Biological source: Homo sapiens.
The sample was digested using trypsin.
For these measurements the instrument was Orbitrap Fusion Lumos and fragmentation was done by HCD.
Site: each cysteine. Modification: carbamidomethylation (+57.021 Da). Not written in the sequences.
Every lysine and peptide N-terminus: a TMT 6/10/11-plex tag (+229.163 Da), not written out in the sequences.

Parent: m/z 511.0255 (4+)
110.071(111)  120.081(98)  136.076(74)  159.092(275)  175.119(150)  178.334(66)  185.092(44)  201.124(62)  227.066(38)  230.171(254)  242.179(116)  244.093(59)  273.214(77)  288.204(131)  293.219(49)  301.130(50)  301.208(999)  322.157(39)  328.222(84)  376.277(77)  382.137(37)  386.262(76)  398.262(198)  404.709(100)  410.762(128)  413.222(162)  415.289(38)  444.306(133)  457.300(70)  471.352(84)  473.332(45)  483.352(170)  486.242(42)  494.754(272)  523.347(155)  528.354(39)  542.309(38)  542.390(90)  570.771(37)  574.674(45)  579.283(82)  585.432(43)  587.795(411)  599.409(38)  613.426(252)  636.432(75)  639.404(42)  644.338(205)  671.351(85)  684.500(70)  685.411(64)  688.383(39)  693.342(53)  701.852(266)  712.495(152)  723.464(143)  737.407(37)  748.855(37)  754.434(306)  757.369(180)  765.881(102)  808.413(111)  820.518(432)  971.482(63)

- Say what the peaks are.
  301.21 b1, 587.80 y8^2+, 754.43 b5, 159.09 imm W, 494.75 y7^2+, 701.85 y10^2+, 230.17 tag ion, 644.34 y9^2+, 398.26 b2, 757.37 y11-NH3^2+, 483.35 a3, 413.22 y6^2+, 175.12 y1, 444.31 y3, 288.20 y2, 808.41 y6-NH3, 110.07 imm H, 765.88 y11^2+, 404.71 y6-NH3^2+, 671.35 y5-NH3, 579.28 y8-NH3^2+, 273.21 a1, 136.08 imm Y, 971.48 y7-NH3, 244.09 int. QD, 693.34 y10-NH3^2+, 301.13 int. YH, 486.24 y7-NH3^2+, 639.40 b4, 688.38 y5, 542.31 y4-NH3, 382.14 int. HED, 737.41 b5-NH3

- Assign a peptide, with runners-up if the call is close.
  {"APIQDIWYHEDRIR": "high"}

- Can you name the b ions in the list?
  b1, b2, b4 and b5.

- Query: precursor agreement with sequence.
  Computed m/z 511.0259, giving -0.7 ppm error.